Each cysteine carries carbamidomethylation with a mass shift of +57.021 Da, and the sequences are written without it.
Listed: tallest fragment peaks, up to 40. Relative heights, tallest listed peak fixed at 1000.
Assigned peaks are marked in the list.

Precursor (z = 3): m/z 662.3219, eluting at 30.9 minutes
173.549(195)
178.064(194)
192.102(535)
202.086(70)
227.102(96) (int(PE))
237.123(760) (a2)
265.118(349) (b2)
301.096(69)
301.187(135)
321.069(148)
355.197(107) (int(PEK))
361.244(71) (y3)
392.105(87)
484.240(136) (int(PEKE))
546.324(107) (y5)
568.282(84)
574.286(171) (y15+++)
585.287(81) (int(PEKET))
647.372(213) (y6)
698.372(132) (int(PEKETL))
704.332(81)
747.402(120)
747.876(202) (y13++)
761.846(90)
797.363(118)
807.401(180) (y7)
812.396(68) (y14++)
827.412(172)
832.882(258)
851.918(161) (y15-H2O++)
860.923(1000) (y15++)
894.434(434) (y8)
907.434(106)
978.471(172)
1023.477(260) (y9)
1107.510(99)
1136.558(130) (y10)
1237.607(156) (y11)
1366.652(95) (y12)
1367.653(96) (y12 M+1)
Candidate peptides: {"YTPEKETLESCTNATLK": "99%"}
Calculated monoisotopic mass: 1983.9459 Da
Error: -1.0 ppm
Intensity explained: 65%
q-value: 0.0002
Source protein: Cationic amino acid transporter 2 (Slc7a2, P18581)
Protein's organism: Mus musculus
Observed mass: 1983.944 Da

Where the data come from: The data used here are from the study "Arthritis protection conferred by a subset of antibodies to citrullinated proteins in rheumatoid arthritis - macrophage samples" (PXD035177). The sample was obtained from Mus musculus. Conditions of this sample: material: macrophage protein extract; treatment: LPS stimulation overnight; dose: 500 ng/ml LPS; extract: immunoprecipitation with biotinylated monoclonal antibody. Digested with trypsin. The fragmentation method was HCD, and the measurements were made on Orbitrap Fusion Lumos.